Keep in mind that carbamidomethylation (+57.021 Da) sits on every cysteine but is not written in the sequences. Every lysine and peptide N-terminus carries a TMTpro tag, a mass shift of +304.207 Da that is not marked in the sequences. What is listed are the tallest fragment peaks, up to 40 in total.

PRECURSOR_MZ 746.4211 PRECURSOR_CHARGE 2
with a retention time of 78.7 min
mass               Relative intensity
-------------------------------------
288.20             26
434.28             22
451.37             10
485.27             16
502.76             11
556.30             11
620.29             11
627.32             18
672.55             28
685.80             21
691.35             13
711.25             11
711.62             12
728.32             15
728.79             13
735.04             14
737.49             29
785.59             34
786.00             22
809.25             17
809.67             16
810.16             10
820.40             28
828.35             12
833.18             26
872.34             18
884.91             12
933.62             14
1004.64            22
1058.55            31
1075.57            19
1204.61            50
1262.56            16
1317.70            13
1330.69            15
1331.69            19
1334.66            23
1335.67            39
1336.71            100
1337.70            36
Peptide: ESVAELAAEIR
Confidence: confident
Alternatives: none close
Mods: only the fixed ones
Chemical formula: C58[13C]7H111N15[15N]2O22
Explained intensity: 34%
Cleavages seen: 9 of 10
Taxon: Streptomyces formicae
Measured neutral mass: 1490.828 Da
Order not shown by the fragments: S2-V3
Matched peaks:
  288.20 y2
  872.34 y8
  1058.55 y10
  434.28 b1
  620.29 b3
  691.35 b4
  820.40 b5
  933.62 b6
  1004.64 b7
  1075.57 b8
  1204.61 b9
  1317.70 b10
  737.49 parent-H2O²⁺

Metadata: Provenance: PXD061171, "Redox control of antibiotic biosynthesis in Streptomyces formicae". The biological source of the sample is Streptomyces formicae. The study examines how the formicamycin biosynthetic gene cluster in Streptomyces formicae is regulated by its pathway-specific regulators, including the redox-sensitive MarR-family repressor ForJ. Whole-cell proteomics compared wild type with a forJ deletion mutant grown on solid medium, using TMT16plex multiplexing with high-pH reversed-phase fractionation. Experimental condition: material: whole-cell biomass; medium: SFM agar; time: 5 days growth. Peptides were produced with trypsin as the protease. Acquisition: CID on Orbitrap Eclipse. Expect fragment mass errors of up to 0.5 m/z.